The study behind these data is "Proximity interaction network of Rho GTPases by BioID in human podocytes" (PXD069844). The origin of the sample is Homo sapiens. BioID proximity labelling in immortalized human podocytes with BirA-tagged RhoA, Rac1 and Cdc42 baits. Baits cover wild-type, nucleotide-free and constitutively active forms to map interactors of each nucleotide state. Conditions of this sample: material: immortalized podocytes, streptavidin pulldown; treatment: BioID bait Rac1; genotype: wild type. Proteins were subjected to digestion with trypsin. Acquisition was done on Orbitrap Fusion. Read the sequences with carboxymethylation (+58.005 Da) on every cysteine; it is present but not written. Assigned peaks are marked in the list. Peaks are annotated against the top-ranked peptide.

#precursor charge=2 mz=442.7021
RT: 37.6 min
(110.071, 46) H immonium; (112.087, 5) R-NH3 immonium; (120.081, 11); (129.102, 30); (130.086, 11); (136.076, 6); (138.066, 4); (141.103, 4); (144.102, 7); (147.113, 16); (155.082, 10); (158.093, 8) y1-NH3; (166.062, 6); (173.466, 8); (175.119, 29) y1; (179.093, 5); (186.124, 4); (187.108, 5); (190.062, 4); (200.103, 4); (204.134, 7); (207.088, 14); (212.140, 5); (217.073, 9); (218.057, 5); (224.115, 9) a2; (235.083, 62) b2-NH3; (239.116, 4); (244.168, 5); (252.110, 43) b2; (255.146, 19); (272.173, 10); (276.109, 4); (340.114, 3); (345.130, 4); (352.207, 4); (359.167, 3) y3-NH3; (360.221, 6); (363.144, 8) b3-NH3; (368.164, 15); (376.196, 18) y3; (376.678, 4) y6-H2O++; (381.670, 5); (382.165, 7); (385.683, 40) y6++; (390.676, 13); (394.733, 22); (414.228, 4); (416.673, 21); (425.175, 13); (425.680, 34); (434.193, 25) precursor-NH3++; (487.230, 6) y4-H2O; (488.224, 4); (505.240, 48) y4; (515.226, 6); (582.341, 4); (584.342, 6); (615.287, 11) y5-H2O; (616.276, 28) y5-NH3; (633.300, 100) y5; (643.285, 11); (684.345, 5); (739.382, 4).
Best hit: NHQENSR - high
Elemental formula: C33H53N15O14; Calculated mass: 883.3896 Da; Precursor error: +0.0 ppm; Matched intensity: 55%; Cleavages seen: 5 of 6; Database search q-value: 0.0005; Organism: Homo sapiens; Observed mass: 883.390 Da; Order taken from the database: N5-S6